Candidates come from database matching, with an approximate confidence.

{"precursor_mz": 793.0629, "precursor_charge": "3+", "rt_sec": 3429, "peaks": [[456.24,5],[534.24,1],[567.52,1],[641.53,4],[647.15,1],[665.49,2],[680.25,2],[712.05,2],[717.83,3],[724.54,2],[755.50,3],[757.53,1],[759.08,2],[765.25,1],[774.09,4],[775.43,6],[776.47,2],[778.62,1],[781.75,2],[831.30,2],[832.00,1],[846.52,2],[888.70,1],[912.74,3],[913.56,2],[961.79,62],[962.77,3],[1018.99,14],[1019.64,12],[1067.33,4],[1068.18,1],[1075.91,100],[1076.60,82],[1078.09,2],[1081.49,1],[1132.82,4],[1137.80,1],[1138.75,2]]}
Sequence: LINDPYDVVEEMLAGYVTAHK
P(correct): 90%
Chemical formula: C107H165N25O34S
Monoisotopic mass: 2376.1671 Da
Precursor error: -0.1 ppm
Explained intensity: 58%
Bond coverage: 6 of 20
Stretches of unproven order: D4-D7, V8-L13, G15-K21
Peak labels:
717.83: y(19)^3
755.50: y(20)^3
774.09: y(14)^2
775.43: y(7)
776.47: y(7)+i
846.52: y(8)
961.79: y(17)^2 or b(17)^2
1018.99: y(18)^2
1075.91: y(19)^2
1132.82: y(20)^2

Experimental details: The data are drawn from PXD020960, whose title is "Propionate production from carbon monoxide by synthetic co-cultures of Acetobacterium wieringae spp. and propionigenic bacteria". Species in the dataset: Acetobacterium wieringae and Anaerotignum neopropionicum DSM 3847. Sample conditions: strain: Acetobacterium wieringae strain JM + Anaerotignum neopropionicum DSM 3847; material: cell pellet; treatment: carbon monoxide with 20 mM acetate; medium: basal medium with 1 mM formate, 0.1 g/L yeast extract, 20 mM acetate, CO/N2/CO2 (50:30:20) headspace; time: day 4; extract: SDS lysate, in-gel trypsin digest; fraction: gel slice 2. Cleaved with trypsin. Instrument used: LTQ Orbitrap. Fragmentation used: CID. Fragments were measured at unit resolution, so match them within 0.5 m/z.